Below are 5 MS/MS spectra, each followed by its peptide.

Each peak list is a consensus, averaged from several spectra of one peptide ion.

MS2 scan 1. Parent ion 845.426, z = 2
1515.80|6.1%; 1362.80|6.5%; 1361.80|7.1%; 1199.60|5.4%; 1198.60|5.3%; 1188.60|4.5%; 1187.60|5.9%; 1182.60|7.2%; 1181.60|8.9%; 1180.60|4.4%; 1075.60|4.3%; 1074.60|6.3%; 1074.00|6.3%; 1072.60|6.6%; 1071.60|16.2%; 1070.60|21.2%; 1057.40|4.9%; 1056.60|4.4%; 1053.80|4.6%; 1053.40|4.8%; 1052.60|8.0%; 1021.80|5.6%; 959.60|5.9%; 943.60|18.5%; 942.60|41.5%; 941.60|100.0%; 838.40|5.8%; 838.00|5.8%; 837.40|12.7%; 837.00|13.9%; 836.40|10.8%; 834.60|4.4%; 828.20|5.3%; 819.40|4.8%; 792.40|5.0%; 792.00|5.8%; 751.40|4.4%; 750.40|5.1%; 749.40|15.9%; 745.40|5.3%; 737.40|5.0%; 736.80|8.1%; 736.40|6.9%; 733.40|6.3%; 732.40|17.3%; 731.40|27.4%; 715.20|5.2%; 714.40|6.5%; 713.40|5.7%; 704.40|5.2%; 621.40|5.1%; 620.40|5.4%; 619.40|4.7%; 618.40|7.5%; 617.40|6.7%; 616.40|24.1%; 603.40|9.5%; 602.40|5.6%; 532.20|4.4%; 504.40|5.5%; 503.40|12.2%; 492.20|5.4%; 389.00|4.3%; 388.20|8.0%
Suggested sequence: LSQYQEPLDLDNVR (99%)
Order not shown by the fragments: L1-S2, P7-L8, N12-V13
Fragment ions:
1515.80|6.1% b13; 1362.80|6.5% y11 isotope; 1361.80|7.1% y11; 1199.60|5.4% n/a; 1198.60|5.3% y10; 1188.60|4.5% b10 isotope; 1187.60|5.9% b10; 1182.60|7.2% y10-NH3 isotope; 1181.60|8.9% y10-NH3; 1180.60|4.4% y10-H2O; 1075.60|4.3% b9 isotope; 1074.60|6.3% b9; 1074.00|6.3% n/a; 1072.60|6.6% n/a; 1071.60|16.2% y9 isotope; 1070.60|21.2% y9; 1057.40|4.9% n/a; 1056.60|4.4% b9-H2O; 1053.80|4.6% n/a; 1053.40|4.8% y9-H2O isotope; 1052.60|8.0% y9-H2O; 1021.80|5.6% n/a; 959.60|5.9% b8; 943.60|18.5% n/a; 942.60|41.5% y8 isotope; 941.60|100.0% y8; 838.40|5.8% n/a; 838.00|5.8% n/a; 837.40|12.7% precursor-NH3++; 837.00|13.9% n/a; 836.40|10.8% precursor-H2O++; 834.60|4.4% n/a; 828.20|5.3% n/a; 819.40|4.8% n/a; 792.40|5.0% n/a; 792.00|5.8% n/a; 751.40|4.4% n/a; 750.40|5.1% b6 isotope; 749.40|15.9% b6; 745.40|5.3% y12++; 737.40|5.0% n/a; 736.80|8.1% n/a; 736.40|6.9% n/a; 733.40|6.3% n/a; 732.40|17.3% n/a; 731.40|27.4% y6 or b6-H2O; 715.20|5.2% n/a; 714.40|6.5% y6-NH3; 713.40|5.7% y6-H2O; 704.40|5.2% n/a; 621.40|5.1% n/a; 620.40|5.4% b5; 619.40|4.7% n/a; 618.40|7.5% n/a; 617.40|6.7% y5 isotope; 616.40|24.1% y5; 603.40|9.5% b5-NH3; 602.40|5.6% b5-H2O; 532.20|4.4% n/a; 504.40|5.5% y4 isotope; 503.40|12.2% y4; 492.20|5.4% b4; 389.00|4.3% n/a; 388.20|8.0% y3

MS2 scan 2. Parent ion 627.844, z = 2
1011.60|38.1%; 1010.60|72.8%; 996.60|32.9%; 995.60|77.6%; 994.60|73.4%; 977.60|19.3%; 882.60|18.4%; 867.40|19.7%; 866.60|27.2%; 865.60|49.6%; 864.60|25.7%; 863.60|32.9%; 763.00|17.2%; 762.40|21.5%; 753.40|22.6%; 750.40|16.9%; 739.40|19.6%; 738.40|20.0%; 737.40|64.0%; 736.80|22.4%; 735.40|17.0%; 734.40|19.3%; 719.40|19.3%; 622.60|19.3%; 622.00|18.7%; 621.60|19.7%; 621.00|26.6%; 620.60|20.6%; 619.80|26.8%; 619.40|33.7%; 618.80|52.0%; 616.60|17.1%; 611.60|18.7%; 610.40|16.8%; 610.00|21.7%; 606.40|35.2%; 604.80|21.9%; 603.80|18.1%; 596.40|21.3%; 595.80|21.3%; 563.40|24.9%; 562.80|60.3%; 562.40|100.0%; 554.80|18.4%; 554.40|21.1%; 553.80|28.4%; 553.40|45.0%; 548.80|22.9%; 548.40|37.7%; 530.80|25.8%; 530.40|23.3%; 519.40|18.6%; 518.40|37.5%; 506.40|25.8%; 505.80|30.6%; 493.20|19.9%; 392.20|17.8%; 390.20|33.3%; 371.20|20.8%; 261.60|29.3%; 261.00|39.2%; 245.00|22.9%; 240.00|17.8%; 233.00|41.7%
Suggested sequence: FLEKPFTM[Oxidation]LL (99%)
Order not shown by the fragments: F1-L2, P5-F6
Fragment ions:
1011.60|38.1% b8 isotope; 1010.60|72.8% b8; 996.60|32.9% n/a; 995.60|77.6% n/a; 994.60|73.4% y8; 977.60|19.3% y8-NH3; 882.60|18.4% n/a; 867.40|19.7% n/a; 866.60|27.2% y7 isotope; 865.60|49.6% y7; 864.60|25.7% n/a; 863.60|32.9% b7; 763.00|17.2% n/a; 762.40|21.5% b6; 753.40|22.6% n/a; 750.40|16.9% n/a; 739.40|19.6% n/a; 738.40|20.0% y6 isotope; 737.40|64.0% y6; 736.80|22.4% n/a; 735.40|17.0% n/a; 734.40|19.3% n/a; 719.40|19.3% n/a; 622.60|19.3% n/a; 622.00|18.7% n/a; 621.60|19.7% n/a; 621.00|26.6% n/a; 620.60|20.6% n/a; 619.80|26.8% n/a; 619.40|33.7% n/a; 618.80|52.0% precursor-H2O++; 616.60|17.1% n/a; 611.60|18.7% n/a; 610.40|16.8% n/a; 610.00|21.7% n/a; 606.40|35.2% n/a; 604.80|21.9% n/a; 603.80|18.1% n/a; 596.40|21.3% n/a; 595.80|21.3% n/a; 563.40|24.9% n/a; 562.80|60.3% n/a; 562.40|100.0% b9++; 554.80|18.4% n/a; 554.40|21.1% n/a; 553.80|28.4% n/a; 553.40|45.0% n/a; 548.80|22.9% n/a; 548.40|37.7% n/a; 530.80|25.8% n/a; 530.40|23.3% n/a; 519.40|18.6% n/a; 518.40|37.5% b4; 506.40|25.8% n/a; 505.80|30.6% b8++; 493.20|19.9% n/a; 392.20|17.8% y3; 390.20|33.3% b3; 371.20|20.8% n/a; 261.60|29.3% n/a; 261.00|39.2% n/a; 245.00|22.9% n/a; 240.00|17.8% n/a; 233.00|41.7% n/a

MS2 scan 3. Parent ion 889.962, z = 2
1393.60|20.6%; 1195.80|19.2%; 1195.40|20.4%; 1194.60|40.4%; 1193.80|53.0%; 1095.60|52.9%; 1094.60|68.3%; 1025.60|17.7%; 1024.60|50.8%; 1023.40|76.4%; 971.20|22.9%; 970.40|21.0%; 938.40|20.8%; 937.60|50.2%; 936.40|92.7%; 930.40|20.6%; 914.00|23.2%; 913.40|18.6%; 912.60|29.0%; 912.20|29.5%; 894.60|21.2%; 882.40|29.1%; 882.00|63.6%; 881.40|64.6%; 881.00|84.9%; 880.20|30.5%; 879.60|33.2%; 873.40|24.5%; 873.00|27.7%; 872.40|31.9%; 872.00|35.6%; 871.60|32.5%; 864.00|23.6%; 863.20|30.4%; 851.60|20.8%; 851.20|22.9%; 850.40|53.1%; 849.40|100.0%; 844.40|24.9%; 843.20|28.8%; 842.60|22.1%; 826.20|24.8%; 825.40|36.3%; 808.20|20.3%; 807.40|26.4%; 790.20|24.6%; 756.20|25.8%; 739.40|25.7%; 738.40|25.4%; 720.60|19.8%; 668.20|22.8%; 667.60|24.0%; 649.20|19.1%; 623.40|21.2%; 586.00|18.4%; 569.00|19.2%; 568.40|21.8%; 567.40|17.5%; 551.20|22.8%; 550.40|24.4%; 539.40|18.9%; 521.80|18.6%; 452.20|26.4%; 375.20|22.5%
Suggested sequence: QASVTVVASSPETFDLK (99%)
Order not shown by the fragments: Q1-V4, T5-V6, P11-E12, T13-F14, D15-K17
Fragment ions:
1393.60|20.6% y13; 1195.80|19.2% n/a; 1195.40|20.4% n/a; 1194.60|40.4% n/a; 1193.80|53.0% y11; 1095.60|52.9% y10 isotope; 1094.60|68.3% y10; 1025.60|17.7% n/a; 1024.60|50.8% y9 isotope; 1023.40|76.4% y9; 971.20|22.9% n/a; 970.40|21.0% n/a; 938.40|20.8% n/a; 937.60|50.2% y8 isotope; 936.40|92.7% y8; 930.40|20.6% b10; 914.00|23.2% n/a; 913.40|18.6% n/a; 912.60|29.0% n/a; 912.20|29.5% n/a; 894.60|21.2% n/a; 882.40|29.1% n/a; 882.00|63.6% n/a; 881.40|64.6% n/a; 881.00|84.9% precursor-H2O++; 880.20|30.5% n/a; 879.60|33.2% n/a; 873.40|24.5% n/a; 873.00|27.7% n/a; 872.40|31.9% n/a; 872.00|35.6% n/a; 871.60|32.5% n/a; 864.00|23.6% n/a; 863.20|30.4% n/a; 851.60|20.8% n/a; 851.20|22.9% n/a; 850.40|53.1% y7 isotope; 849.40|100.0% y7; 844.40|24.9% n/a; 843.20|28.8% n/a; 842.60|22.1% n/a; 826.20|24.8% n/a; 825.40|36.3% b9-H2O; 808.20|20.3% n/a; 807.40|26.4% n/a; 790.20|24.6% n/a; 756.20|25.8% b8; 739.40|25.7% b8-NH3; 738.40|25.4% b8-H2O; 720.60|19.8% n/a; 668.20|22.8% b7-NH3; 667.60|24.0% n/a; 649.20|19.1% n/a; 623.40|21.2% y5; 586.00|18.4% n/a; 569.00|19.2% n/a; 568.40|21.8% b6-H2O; 567.40|17.5% n/a; 551.20|22.8% n/a; 550.40|24.4% n/a; 539.40|18.9% n/a; 521.80|18.6% n/a; 452.20|26.4% n/a; 375.20|22.5% y3

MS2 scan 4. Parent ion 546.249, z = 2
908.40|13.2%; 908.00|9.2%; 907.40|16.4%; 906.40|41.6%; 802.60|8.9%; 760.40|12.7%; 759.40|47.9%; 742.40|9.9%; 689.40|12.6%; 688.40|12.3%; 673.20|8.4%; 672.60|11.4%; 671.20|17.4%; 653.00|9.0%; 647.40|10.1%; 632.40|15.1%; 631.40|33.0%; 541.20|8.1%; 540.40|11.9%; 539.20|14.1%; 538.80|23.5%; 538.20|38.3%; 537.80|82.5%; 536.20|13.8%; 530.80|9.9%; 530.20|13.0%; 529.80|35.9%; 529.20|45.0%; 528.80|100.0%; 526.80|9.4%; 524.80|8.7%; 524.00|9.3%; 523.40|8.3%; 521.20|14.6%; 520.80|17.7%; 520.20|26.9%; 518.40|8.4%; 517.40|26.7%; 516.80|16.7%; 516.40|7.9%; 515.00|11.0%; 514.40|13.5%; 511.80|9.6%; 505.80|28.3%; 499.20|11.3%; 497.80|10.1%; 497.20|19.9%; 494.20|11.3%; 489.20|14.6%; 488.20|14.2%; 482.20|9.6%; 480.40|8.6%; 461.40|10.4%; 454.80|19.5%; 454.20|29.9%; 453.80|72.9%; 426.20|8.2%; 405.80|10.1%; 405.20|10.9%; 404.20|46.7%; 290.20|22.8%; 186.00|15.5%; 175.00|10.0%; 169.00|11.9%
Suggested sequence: GQM[Oxidation]QNLNDR (99%)
Order not shown by the fragments: G1-Q2
Fragment ions:
908.40|13.2% n/a; 908.00|9.2% n/a; 907.40|16.4% y7 isotope; 906.40|41.6% y7; 802.60|8.9% n/a; 760.40|12.7% y6 isotope; 759.40|47.9% y6; 742.40|9.9% y6-NH3; 689.40|12.6% n/a; 688.40|12.3% b6; 673.20|8.4% n/a; 672.60|11.4% n/a; 671.20|17.4% b6-NH3; 653.00|9.0% n/a; 647.40|10.1% n/a; 632.40|15.1% y5 isotope; 631.40|33.0% y5; 541.20|8.1% n/a; 540.40|11.9% n/a; 539.20|14.1% n/a; 538.80|23.5% n/a; 538.20|38.3% precursor-NH3++; 537.80|82.5% n/a; 536.20|13.8% n/a; 530.80|9.9% n/a; 530.20|13.0% n/a; 529.80|35.9% n/a; 529.20|45.0% n/a; 528.80|100.0% n/a; 526.80|9.4% n/a; 524.80|8.7% n/a; 524.00|9.3% n/a; 523.40|8.3% n/a; 521.20|14.6% n/a; 520.80|17.7% n/a; 520.20|26.9% n/a; 518.40|8.4% y4 isotope; 517.40|26.7% y4; 516.80|16.7% n/a; 516.40|7.9% n/a; 515.00|11.0% n/a; 514.40|13.5% n/a; 511.80|9.6% n/a; 505.80|28.3% n/a; 499.20|11.3% n/a; 497.80|10.1% n/a; 497.20|19.9% n/a; 494.20|11.3% n/a; 489.20|14.6% n/a; 488.20|14.2% n/a; 482.20|9.6% n/a; 480.40|8.6% n/a; 461.40|10.4% n/a; 454.80|19.5% n/a; 454.20|29.9% n/a; 453.80|72.9% y7++; 426.20|8.2% n/a; 405.80|10.1% n/a; 405.20|10.9% y3 isotope; 404.20|46.7% y3; 290.20|22.8% y2; 186.00|15.5% b2; 175.00|10.0% y1; 169.00|11.9% b2-NH3

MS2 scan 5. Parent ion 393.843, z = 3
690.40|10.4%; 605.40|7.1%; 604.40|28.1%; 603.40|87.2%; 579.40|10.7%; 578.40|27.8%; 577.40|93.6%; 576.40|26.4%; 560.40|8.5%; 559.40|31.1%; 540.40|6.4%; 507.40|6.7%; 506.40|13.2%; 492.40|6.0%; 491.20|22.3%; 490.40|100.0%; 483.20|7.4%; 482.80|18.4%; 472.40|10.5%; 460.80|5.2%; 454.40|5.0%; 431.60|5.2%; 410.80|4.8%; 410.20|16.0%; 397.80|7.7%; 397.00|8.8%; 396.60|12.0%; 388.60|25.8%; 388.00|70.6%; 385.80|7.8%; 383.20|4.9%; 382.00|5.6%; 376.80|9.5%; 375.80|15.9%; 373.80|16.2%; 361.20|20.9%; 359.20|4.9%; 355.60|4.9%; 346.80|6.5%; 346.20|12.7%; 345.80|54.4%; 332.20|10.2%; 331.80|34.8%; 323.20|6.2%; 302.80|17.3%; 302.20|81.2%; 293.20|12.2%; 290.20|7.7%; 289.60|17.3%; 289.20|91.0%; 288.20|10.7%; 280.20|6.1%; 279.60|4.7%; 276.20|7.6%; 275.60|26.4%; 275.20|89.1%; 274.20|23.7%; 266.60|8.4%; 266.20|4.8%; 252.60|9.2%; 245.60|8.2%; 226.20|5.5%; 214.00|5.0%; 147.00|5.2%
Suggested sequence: LSC[Carbamidomethyl]ESPAEMR (90%)
Order not shown by the fragments: L1-C3, A7-R10
Fragment ions:
690.40|10.4% y6; 605.40|7.1% n/a; 604.40|28.1% y5 isotope; 603.40|87.2% y5; 579.40|10.7% n/a; 578.40|27.8% b5 isotope; 577.40|93.6% b5; 576.40|26.4% n/a; 560.40|8.5% b5-H2O isotope; 559.40|31.1% b5-H2O; 540.40|6.4% n/a; 507.40|6.7% n/a; 506.40|13.2% y4; 492.40|6.0% n/a; 491.20|22.3% n/a; 490.40|100.0% y8++ or b4; 483.20|7.4% n/a; 482.80|18.4% n/a; 472.40|10.5% b4-H2O; 460.80|5.2% n/a; 454.40|5.0% n/a; 431.60|5.2% n/a; 410.80|4.8% n/a; 410.20|16.0% y7++; 397.80|7.7% n/a; 397.00|8.8% n/a; 396.60|12.0% n/a; 388.60|25.8% n/a; 388.00|70.6% precursor-H2O+++; 385.80|7.8% n/a; 383.20|4.9% n/a; 382.00|5.6% n/a; 376.80|9.5% n/a; 375.80|15.9% n/a; 373.80|16.2% n/a; 361.20|20.9% b3; 359.20|4.9% n/a; 355.60|4.9% n/a; 346.80|6.5% n/a; 346.20|12.7% n/a; 345.80|54.4% y6++; 332.20|10.2% n/a; 331.80|34.8% n/a; 323.20|6.2% n/a; 302.80|17.3% n/a; 302.20|81.2% y5++; 293.20|12.2% n/a; 290.20|7.7% n/a; 289.60|17.3% n/a; 289.20|91.0% b5++; 288.20|10.7% n/a; 280.20|6.1% b5-H2O++; 279.60|4.7% n/a; 276.20|7.6% n/a; 275.60|26.4% n/a; 275.20|89.1% n/a; 274.20|23.7% n/a; 266.60|8.4% n/a; 266.20|4.8% n/a; 252.60|9.2% n/a; 245.60|8.2% n/a; 226.20|5.5% n/a; 214.00|5.0% n/a; 147.00|5.2% n/a

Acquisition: Species: Danio rerio. Fragmentation type: CID. Fragments were measured at unit resolution, so match them within 0.5 m/z.